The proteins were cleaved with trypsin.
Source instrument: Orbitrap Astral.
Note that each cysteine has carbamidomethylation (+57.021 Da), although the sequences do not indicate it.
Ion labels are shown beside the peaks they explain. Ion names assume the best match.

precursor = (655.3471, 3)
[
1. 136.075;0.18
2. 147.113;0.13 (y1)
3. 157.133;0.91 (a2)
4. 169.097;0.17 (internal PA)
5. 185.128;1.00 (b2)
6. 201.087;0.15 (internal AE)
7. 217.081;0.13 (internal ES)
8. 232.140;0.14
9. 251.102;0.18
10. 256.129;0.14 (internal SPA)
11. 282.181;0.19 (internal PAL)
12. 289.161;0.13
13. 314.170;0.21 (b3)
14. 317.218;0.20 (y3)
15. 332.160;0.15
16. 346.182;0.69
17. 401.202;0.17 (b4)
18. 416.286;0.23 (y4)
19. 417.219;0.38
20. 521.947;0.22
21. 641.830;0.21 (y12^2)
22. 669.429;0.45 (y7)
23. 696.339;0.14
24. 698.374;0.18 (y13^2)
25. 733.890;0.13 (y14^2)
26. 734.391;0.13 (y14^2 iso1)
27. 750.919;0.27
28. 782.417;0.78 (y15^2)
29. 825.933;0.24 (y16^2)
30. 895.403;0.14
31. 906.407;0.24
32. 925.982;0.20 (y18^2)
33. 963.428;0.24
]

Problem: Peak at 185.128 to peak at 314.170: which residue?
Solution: The gap is 129.042, which matches glutamate (E), residue mass 129.043.

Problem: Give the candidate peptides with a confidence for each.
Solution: LAESPALSQM(+15.99)NHPGVVGIK 99%